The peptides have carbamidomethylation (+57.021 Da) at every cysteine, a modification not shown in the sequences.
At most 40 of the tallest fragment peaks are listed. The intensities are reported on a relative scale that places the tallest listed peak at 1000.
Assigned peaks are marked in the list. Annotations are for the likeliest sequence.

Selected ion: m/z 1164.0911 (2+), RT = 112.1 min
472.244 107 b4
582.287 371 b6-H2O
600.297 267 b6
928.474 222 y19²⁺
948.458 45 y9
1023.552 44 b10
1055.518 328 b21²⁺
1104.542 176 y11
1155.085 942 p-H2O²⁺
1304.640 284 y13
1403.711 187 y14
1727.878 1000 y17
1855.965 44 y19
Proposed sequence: EKVDGAPQVVAEGVSKEAAEDAK
Match confidence: probable, 90%
Mods: none
Formula: C98H163N27O38
Mass error: +1.0 ppm
Explained intensity: 100%
Backbone bonds with an ion: 7 of 22
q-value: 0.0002
Source protein: Large ribosomal subunit protein bL12 (rplL, P0A157)
Residues: 86-108
Neutral mass: 2326.168 Da
Order not shown by the fragments: E1-D4, G5-A6, P7-V9, A11-E12, G13-V14, S15-D21, A22-K23

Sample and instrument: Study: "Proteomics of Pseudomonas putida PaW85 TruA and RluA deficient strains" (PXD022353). The sample material stems from Pseudomonas putida KT2440. Recorded for this sample: strain: PaW85 (KT2440 isogenic); material: whole cells; genotype: wild type; medium: M9 glucose + casamino acids; time: mid-log phase. Digested with trypsin. Measurements were performed with LTQ Orbitrap XL as the instrument.